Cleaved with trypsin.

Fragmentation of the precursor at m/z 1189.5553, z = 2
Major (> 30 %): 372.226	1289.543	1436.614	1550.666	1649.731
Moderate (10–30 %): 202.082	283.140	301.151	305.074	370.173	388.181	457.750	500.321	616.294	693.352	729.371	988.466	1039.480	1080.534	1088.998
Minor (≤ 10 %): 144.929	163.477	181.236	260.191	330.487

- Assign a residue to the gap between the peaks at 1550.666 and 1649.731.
  The peaks are 99.065 apart, matching valine (V) with residue mass 99.068.

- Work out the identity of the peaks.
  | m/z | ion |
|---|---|
| 372.226 | y3 |
| 500.321 | y4 |
| 988.466 | y8 |
| 1289.543 | y11 |
| 1436.614 | y12 |
| 1550.666 | y13 |
| 1649.731 | y14 |
| 1039.480 | y18^2+ |
| 1088.998 | y19^2+ |
| 202.082 | b2 |
| 301.151 | b3 |
| 388.181 | b4 |
| 616.294 | b6 |
| 729.371 | b7 |
| 283.140 | b3-18 |
| 370.173 | b4-18 |

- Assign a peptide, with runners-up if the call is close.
  #1 NSVSLDIVNFGEDDDEEKPQK (very strong, 99%)

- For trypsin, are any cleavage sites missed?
  No, none.

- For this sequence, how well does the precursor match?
  That is an error of +1.6 ppm, since the calculated m/z is 1189.5533.